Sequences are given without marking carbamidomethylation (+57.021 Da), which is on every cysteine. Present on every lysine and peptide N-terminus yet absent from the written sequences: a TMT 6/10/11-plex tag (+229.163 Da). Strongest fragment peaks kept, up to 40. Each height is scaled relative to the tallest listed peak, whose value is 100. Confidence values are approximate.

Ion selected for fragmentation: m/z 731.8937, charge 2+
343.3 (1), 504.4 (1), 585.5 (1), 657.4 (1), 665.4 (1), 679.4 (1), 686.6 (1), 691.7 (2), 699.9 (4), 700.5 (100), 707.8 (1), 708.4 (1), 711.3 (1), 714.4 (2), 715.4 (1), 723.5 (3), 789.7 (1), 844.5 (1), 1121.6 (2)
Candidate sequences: {"LLEEENAM[+15.9949]LR": "highly likely, 90%"}
Share of listed intensity explained: 0%
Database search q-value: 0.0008
Source protein: Zinc finger CCCH domain-containing protein 10 (ZC3H10, Q96K80)
Position in protein: 239-248
Precursor neutral mass: 1461.773 Da
Ions assigned: none

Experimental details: The sample was sourced from Homo sapiens. Sample conditions: run type: fraction series; strain: Jurkat; material: cells; health: T-cell acute lymphoblastic leukemia cell line; time: 4 hours; tmt channels: vehicle (DMSO) x3, ALV1 1 µM, ALV2 1 µM; fraction: 15. The peptides result from digestion with trypsin. Instrument: Orbitrap Fusion Lumos (fragmentation by CID). The fragment scans are low resolution (about ±0.5 m/z).